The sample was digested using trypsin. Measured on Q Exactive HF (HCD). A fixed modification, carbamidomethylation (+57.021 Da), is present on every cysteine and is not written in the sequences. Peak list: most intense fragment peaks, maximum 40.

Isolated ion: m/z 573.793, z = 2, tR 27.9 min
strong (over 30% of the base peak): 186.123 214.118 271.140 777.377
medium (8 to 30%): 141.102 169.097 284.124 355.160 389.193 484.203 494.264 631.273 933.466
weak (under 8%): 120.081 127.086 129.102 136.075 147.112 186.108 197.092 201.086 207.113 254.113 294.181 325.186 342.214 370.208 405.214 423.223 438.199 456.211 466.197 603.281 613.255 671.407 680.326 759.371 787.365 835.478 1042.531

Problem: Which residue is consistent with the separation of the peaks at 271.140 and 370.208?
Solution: The gap comes to 99.068. The residue that fits is valine (V), residue mass 99.068.

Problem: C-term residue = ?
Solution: Residue: lysine (K).

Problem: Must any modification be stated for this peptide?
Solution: No modifications to list.

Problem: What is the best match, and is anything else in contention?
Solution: NVGVPGEAEFK
P(correct): 99%

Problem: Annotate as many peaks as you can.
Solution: 777.377 (y7), 214.118 (b2), 186.123 (a2), 271.140 (b3), 484.203 (internal-PGEAE), 933.466 (y9), 284.124 (internal-PGE), 355.160 (internal-PGEA), 389.193 (y7^2), 494.264 (y4), 631.273 (internal-PGEAEF), 294.181 (y2), 759.371 (y7-18), 197.092 (b2-17), 342.214 (a4), 129.102 (y1-18), 680.326 (y6), 254.113 (b3-17), 423.223 (y3), 201.086 (internal-EA), 405.214 (y3-18), 120.081 (Imm-F), 147.112 (y1), 370.208 (b4)

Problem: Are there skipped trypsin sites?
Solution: None.

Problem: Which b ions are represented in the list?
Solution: b2, b3 and b4.